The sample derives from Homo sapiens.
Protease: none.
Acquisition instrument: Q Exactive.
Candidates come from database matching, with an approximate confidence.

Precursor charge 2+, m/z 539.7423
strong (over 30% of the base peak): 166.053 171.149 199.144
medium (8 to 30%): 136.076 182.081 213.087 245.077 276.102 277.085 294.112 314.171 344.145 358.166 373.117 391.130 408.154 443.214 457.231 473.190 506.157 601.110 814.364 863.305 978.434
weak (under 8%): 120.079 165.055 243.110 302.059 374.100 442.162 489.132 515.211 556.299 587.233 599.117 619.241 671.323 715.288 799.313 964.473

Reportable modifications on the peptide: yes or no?
Reportable modification: yes; oxidation on M9.

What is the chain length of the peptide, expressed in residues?
Residue count: 9.

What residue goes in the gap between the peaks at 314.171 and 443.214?
The step is 129.043; glutamate (E) has residue mass 129.043 and matches it.

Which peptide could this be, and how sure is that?
VVDELDNQM(+15.99)
Match confidence: very high

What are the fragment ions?
166.053 y1, 171.149 a2, 199.144 b2, 243.110 int(NQ), 245.077 int(DE), 276.102 y2-H2O, 277.085 y2-NH3, 294.112 y2, 314.171 b3, 344.145 int(VDE), 391.130 y3-NH3, 408.154 y3, 443.214 b4, 457.231 int(VDEL), 473.190 int(DELD), 506.157 y4-NH3, 556.299 b5, 619.241 y5-NH3, 671.323 b6, 863.305 y7-NH3

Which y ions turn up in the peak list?
y1, y2 and y3.

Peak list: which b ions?
b2, b3, b4, b5 and b6.

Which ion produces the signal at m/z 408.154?
The annotation at m/z 408.154 is y3, which stands for the last 3 residues (NQM), charge 1+.